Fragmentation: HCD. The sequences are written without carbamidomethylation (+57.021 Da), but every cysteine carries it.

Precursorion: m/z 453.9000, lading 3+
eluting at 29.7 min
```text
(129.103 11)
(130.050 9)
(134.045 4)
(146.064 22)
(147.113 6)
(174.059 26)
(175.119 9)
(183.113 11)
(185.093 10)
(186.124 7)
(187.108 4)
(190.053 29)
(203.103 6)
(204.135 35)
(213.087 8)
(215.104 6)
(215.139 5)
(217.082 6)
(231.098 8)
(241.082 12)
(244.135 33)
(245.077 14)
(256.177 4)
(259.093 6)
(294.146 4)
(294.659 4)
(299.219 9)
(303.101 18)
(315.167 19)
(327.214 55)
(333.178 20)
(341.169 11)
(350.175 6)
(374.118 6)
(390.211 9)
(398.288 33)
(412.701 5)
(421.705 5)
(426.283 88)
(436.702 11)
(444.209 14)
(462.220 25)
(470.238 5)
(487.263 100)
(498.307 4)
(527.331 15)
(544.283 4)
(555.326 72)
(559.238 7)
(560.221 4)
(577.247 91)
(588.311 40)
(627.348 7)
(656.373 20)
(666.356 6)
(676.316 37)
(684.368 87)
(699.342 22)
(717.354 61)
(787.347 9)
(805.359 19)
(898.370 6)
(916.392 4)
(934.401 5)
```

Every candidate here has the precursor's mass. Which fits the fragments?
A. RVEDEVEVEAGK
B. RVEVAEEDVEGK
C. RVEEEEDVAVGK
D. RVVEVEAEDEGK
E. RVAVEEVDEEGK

Choice E, RVAVEEVDEEGK. Series b and y, matched ions: 3 for A, 8 for B, 3 for C, 5 for D and 13 for E.

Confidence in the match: probable, 90%
Peaks accounted for: y1-H2O 129.103 | y1 147.113 | y2-H2O 186.124 | y2-NH3 187.108 | y2 204.135 | int(VD) 215.104 | int(DE-CO) 217.082 | int(EE-CO) 231.098 | int(EE-H2O) 241.082 | int(DE) 245.077 | b2 256.177 | int(EE) 259.093 | a3 299.219 | y3-H2O 315.167 | b3 327.214 | y3 333.178 | int(DEE) 374.118 | a4 398.288 | b4 426.283 | y4-H2O 444.209 | y4 462.220 | a5 527.331 | b5 555.326 | y5-H2O 559.238 | y5-NH3 560.221 | y5 577.247 | a6 656.373 | b6-H2O 666.356 | y6 676.316 | b6 684.368 | y7-H2O 787.347 | y7 805.359 | y8-H2O 916.392 | y8 934.401